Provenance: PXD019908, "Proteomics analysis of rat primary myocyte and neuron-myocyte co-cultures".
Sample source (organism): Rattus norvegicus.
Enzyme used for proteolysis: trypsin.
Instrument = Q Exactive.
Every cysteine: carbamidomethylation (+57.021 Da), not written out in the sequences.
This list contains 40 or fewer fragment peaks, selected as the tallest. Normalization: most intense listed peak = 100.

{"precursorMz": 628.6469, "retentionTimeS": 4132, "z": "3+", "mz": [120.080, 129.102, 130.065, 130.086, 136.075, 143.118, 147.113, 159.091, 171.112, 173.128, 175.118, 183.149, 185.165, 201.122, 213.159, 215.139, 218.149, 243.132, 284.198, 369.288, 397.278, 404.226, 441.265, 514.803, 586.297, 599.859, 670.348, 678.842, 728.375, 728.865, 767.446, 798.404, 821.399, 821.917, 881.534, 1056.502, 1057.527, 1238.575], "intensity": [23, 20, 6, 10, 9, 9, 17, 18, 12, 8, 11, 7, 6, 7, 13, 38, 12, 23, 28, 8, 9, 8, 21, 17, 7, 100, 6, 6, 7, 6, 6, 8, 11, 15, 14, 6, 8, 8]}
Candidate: LEADVSGRPPPTMEWAK
Est. probability: 0.90
Modified residues: none
Monoisotopic mass: 1882.9247 Da
Precursor mass error: -3.1 ppm
Matched intensity: 33%
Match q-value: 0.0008
From protein: Titin (Ttn, A0A8I5ZUN3)
Position in protein: 21806-21822
Neutral mass: 1882.919 Da
Explained peaks: y1 (147.113); y2 (218.149); y3 (404.226); y9 (1056.502); y12++ (678.842); y13++ (728.375); y15++ (821.399); b2 (243.132); y1-H2O (129.102); y1-NH3 (130.086); y2-NH3 (201.122); a2 (215.139); immonium W (159.091)